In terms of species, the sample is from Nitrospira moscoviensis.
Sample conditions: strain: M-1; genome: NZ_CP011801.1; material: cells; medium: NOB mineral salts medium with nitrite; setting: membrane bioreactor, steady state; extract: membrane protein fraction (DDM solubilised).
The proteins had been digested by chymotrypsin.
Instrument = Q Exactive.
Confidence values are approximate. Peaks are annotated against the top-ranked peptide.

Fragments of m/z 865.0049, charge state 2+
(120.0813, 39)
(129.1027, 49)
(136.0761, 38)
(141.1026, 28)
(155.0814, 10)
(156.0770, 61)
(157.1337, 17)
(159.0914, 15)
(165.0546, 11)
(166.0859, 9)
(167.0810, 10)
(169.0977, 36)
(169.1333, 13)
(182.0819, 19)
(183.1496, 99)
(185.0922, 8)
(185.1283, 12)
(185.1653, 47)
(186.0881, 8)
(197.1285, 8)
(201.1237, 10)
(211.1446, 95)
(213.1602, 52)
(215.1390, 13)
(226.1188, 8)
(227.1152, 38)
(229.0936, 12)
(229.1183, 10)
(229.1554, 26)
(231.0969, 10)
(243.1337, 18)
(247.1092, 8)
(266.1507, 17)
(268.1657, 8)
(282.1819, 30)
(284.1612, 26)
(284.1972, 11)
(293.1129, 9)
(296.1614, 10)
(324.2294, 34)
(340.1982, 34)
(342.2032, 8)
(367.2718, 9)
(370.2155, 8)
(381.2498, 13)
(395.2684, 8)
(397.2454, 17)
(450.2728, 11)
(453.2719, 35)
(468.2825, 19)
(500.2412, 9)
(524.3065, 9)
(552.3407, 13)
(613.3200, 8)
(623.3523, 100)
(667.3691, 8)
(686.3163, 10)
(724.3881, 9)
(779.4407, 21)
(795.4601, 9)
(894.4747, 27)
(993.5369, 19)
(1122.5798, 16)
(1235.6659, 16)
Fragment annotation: {"156.0770": "y1", "185.1653": "a2", "213.1602": "b2", "227.1152": "y2", "266.1507": "internal VPS-H2O", "268.1657": "internal VAP", "282.1819": "internal API", "284.1612": "internal VPS", "284.1972": "b3", "324.2294": "internal PII", "340.1982": "y3", "342.2032": "internal IEV", "381.2498": "b4", "395.2684": "internal APII", "397.2454": "internal PSVI", "453.2719": "internal PIIE", "468.2825": "internal PSVIA", "552.3407": "internal PIIEV", "623.3523": "y6", "667.3691": "internal PIIEVD", "779.4407": "y8", "894.4747": "y9", "993.5369": "y10", "1122.5798": "y11", "1235.6659": "y12"}
ID: LVAPIIEVDGVPSVIAH
Probability correct: 99%
PTMs: none
Error: +7.6 ppm
Bonds covered: 12 of 16
Source protein: Putative VacJ-like lipoprotein (NITMOv2_4549, A0A0K2GJ00)
Organism: Nitrospira moscoviensis
Precursor neutral mass: 1727.995 Da